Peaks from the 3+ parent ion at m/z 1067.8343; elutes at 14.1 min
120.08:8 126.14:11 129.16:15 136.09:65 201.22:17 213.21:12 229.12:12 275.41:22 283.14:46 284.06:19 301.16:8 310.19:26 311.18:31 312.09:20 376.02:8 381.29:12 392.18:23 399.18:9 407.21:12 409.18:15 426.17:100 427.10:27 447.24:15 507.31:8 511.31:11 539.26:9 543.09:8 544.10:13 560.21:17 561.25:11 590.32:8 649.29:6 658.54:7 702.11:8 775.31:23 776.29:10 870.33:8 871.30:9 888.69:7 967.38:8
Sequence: YFDLYDPPPDVSC[Carbamidomethyl]VDVDTNTISQIGDKK
Probability: 90%
Error: -1.5 ppm; Matched intensity: 54%; Bond coverage: 8 of 27; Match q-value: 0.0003; Order not shown by the fragments: Y1-F2, D6-I21, S22-Q23, G25-D26
Fragment ions: 275.41 is y2; 447.24 is y4; 560.21 is y5; 775.31 is y7; 311.18 is b2; 426.17 is b3; 539.26 is b4; 702.11 is b5; 283.14 is a2; 120.08 is immonium F; 136.09 is immonium Y; 427.10 is b3 iso1; 776.29 is y7 iso1

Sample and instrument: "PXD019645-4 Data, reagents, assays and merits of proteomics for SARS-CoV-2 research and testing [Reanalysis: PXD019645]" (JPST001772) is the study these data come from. Cell lysates digested, fractionated, analysed by LC-MS/MS on an Orbitrap Fusion Lumos. Cleavage enzyme: trypsin. Spectra were acquired on Orbitrap Fusion Lumos. Fragment masses are of low resolution, good to about 0.5 m/z.